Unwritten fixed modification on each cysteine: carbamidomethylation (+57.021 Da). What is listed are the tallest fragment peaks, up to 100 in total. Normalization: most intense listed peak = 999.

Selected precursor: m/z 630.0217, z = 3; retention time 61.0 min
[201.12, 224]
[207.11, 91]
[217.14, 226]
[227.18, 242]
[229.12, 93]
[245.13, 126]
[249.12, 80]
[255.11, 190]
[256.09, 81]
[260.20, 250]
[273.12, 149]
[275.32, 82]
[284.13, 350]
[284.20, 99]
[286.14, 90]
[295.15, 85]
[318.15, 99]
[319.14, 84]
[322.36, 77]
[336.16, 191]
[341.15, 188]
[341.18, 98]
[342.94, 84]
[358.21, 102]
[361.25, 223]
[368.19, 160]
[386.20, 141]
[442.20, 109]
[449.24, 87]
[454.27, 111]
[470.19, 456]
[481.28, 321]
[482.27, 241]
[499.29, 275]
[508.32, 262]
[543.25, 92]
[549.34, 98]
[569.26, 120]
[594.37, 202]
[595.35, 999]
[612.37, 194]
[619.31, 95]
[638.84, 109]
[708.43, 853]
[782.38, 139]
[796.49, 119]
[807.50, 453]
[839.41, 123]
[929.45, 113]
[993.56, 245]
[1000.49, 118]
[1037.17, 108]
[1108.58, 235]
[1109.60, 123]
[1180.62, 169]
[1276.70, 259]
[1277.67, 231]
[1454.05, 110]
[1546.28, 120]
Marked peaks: 260.20 is y2 +LK, 361.25 is y3 +T, 508.32 is y4 +F, 595.35 is y5 +S, 708.43 is y6 +L, 807.50 is y7 +V, 993.56 is y9 +GE, 1108.58 is y10 +D, 1276.70 is y12 +PA, 638.84 is y12++, 227.18 is b2 +IL, 284.20 is b3 +G, 499.29 is b5 +NT, 612.37 is b6 +I, 1180.62 is b12, 481.28 is b5-H2O, 594.37 is b6-H2O, 201.12 is internal LS, 229.12 is internal EV, 249.12 is internal FT, 255.11 is internal GNT-H2O, 273.12 is internal GNT, 284.13 is internal PAD, 286.14 is internal GEV, 318.15 is internal SFT-H2O, 336.16 is internal SFT, 341.15 is internal PADG, 386.20 is internal LGNT, 449.24 is internal LSFT, 470.19 is internal PADGE, 569.26 is internal PADGEV
Potential peptides:
#1 ILGNTIPADGEVLSFTLK [99%]
Monoisotopic mass: 1887.0353 Da | Error: +4.2 ppm | Intensity explained: 70%

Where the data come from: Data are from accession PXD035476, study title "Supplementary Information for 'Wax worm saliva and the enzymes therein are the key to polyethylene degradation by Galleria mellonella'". Sample organism: Galleria mellonella. The sample: material: saliva; time: larva; medium: beeswax. The digestion used trypsin. Which instrument? Q Exactive HF.